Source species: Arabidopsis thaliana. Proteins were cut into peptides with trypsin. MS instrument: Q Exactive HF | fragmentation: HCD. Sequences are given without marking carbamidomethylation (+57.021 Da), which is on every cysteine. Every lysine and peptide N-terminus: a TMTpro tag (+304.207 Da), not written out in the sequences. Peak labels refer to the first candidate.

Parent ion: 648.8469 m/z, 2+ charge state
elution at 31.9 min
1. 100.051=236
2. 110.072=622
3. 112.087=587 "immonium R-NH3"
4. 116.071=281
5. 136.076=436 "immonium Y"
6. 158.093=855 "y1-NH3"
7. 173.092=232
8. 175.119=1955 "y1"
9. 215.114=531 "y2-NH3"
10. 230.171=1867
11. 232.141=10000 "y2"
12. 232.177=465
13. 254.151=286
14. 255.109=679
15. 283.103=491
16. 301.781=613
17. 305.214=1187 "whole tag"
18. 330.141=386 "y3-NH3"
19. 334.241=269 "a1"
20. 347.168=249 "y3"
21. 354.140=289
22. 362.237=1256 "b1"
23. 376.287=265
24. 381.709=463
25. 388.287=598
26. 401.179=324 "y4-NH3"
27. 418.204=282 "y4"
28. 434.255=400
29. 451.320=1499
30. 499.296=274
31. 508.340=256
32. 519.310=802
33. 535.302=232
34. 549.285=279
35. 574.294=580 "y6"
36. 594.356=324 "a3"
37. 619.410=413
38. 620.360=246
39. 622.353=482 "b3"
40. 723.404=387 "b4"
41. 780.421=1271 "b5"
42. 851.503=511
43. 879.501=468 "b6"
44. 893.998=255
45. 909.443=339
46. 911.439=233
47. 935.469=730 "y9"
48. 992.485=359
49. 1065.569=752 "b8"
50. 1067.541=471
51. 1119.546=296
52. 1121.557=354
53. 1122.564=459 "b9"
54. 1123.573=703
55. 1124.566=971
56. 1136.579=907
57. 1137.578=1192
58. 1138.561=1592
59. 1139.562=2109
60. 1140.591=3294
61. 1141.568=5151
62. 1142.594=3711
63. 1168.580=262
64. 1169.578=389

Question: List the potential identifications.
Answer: GPYTGVADGR (99%)

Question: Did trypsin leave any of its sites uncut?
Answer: It has none.

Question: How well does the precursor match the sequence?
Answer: The theoretical value, m/z 648.8470, yields a relative error of -0.2 ppm.

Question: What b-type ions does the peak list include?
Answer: b1, b3, b4, b5, b6, b8 and b9.

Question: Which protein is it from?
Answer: Protein STRICTOSIDINE SYNTHASE-LIKE 3 (SSL3, Q8VWF6), residues 81 to 90 (not unique: other genes encoding it, 4).